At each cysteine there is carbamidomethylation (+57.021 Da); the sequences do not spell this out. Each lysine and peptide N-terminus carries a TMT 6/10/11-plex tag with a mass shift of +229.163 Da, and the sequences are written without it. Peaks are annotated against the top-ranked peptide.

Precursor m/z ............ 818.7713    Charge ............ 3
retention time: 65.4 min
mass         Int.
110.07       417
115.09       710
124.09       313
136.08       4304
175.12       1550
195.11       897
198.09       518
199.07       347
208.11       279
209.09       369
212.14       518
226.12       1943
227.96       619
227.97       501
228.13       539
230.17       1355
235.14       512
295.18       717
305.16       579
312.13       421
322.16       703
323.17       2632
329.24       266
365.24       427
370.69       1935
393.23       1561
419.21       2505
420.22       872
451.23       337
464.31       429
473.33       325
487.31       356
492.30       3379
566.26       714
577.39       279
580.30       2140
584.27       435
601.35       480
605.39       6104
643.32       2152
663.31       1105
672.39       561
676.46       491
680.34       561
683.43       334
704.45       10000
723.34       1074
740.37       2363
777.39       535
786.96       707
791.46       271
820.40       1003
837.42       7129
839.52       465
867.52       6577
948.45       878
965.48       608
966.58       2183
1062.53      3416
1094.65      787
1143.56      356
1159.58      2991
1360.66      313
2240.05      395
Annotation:
* 175.12 = y1 +R
* 643.32 = y5
* 322.16 = y5^2+
* 740.37 = y6 +P
* 370.69 = y6^2+
* 837.42 = y7 +P
* 419.21 = y7^2+
* 965.48 = y8 +Q
* 1062.53 = y9 +P
* 1159.58 = y10 +P
* 580.30 = y10^2+
* 1360.66 = y12 +SN
* 393.23 = b1 +Y
* 492.30 = b2 +V
* 605.39 = b3 +I
* 704.45 = b4 +V
* 867.52 = b5 +Y
* 966.58 = b6 +V
* 1094.65 = b7 +Q
* 723.34 = y6-NH3
* 820.40 = y7-NH3
* 948.45 = y8-NH3
* 365.24 = a1
* 464.31 = a2
* 577.39 = a3
* 676.46 = a4
* 839.52 = a5
* 195.11 = internal-PP
* 226.12 = internal-PQ
* 228.13 = internal-VQ
* 323.17 = internal-PPQ
* 420.22 = internal-PPQP
* 451.23 = internal-PPQQ
* 566.26 = internal-PPQQD
* 663.31 = internal-PPPQQD
* 136.08 = imm(Y)
* 230.17 = intact tag
Proposed peptide: YVIVYVQSNPPQPPPQQDR (high)
Modifications: only the fixed ones
Matched intensity: 86%
Bonds covered: 14 of 18
Protein: Terribly reduced optic lobes, isoform BD (trol, A0ACD4DAU3)
Taxon: Drosophila melanogaster
Precursor neutral mass: 2453.292 Da
Residues whose order the peaks leave open: S8-N9, P15-D18

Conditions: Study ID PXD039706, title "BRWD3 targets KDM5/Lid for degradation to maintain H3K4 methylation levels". Derived from Drosophila melanogaster. Recorded for this sample: material: embryos; time: 18-24 h after egg laying; extract: anti-HA immunoprecipitation; mixed conditions: BRWD3-HA IP and Oregon-R control IP, 3 replicates each. The proteins had been digested by trypsin. MS/MS on Orbitrap Fusion, fragmentation by HCD.